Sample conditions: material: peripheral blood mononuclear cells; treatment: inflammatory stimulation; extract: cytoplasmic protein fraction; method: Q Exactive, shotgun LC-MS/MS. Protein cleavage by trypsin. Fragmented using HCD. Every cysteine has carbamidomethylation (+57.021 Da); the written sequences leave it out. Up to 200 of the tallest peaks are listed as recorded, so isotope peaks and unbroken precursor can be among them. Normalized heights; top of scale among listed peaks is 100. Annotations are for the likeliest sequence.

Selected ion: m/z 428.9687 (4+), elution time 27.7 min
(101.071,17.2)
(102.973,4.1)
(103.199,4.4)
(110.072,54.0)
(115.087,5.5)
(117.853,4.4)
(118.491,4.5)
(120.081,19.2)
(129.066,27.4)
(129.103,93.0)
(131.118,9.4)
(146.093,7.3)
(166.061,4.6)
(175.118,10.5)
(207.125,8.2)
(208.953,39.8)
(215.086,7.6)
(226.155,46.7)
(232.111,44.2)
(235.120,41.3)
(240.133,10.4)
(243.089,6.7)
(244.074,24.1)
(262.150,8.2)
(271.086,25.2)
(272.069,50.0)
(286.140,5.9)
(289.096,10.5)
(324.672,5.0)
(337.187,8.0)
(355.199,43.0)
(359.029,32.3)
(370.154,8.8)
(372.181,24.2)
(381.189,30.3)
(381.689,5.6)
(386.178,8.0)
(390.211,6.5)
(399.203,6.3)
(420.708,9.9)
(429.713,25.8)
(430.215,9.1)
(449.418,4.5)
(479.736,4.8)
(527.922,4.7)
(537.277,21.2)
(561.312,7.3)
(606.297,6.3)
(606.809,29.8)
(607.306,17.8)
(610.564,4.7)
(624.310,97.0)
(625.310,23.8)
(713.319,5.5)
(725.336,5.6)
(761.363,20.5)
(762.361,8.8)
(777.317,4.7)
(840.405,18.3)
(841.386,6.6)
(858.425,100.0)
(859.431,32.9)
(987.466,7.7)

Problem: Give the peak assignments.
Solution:
y(1) +R 175.118
y(2) +S 262.150
y(3) +Q 390.211
y(4) +F 537.277
y(5) +S 624.310
y(6) +H 761.363
y(6)++ 381.189
y(7) +P 858.425
y(8) +E 987.466
y(10)++ +PK 606.809
y(5)-H2O 606.297
y(6)-H2O++ 372.181
y(7)-H2O 840.405
y(7)-NH3 841.386
y(7)-H2O++ 420.708
internal PH-CO 207.125
internal PK 226.155
internal PH 235.120
internal QC 289.096
internal PKE-H2O 337.187
internal PKE 355.199
imm. Q 101.071
imm. H 110.072
imm. F 120.081
y(6)++ isotope 381.689
y(10)++ isotope 607.306
y(5) isotope 625.310
y(6) isotope 762.361
y(7) isotope 859.431

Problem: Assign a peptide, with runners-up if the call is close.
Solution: IQCVPKEPHSFQSR
Posterior probability: 99%